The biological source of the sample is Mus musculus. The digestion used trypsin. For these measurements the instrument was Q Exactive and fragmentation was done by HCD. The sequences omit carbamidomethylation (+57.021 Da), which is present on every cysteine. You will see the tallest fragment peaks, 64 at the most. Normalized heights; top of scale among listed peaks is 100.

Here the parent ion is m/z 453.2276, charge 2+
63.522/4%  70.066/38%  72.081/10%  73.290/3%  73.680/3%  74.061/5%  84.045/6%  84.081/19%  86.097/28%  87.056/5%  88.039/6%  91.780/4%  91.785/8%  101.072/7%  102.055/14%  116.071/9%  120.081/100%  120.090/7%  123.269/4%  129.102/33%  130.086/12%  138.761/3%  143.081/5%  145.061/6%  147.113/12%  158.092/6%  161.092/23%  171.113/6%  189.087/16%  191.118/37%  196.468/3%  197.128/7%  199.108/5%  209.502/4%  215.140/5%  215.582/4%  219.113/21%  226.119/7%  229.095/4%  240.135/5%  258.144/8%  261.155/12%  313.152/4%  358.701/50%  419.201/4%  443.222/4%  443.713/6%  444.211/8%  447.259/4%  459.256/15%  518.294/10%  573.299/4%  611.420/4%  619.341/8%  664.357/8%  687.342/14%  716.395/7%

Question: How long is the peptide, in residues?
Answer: 8 residues long.

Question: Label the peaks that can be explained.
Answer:
147.11: y1 +K
459.26: y4 +PSQ
573.30: y5 +N
687.34: y6 +N
219.11: b2 +FA
129.10: y1-H2O
130.09: y1-NH3
258.14: y2-NH3
191.12: a2
313.15: internal PSQ
70.07: Imm-P
84.05: Imm-Q-NH3
84.08: Imm-K-NH3
87.06: Imm-N
101.07: Imm-Q
120.08: Imm-F

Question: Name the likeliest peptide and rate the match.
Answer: FANNPSQK
Probability correct: 98%
Likely also present: TSPTASVNK (2+), giving b2 189.09, y2 261.16, y4 447.26, y5 518.29, y6 619.34, y7 716.40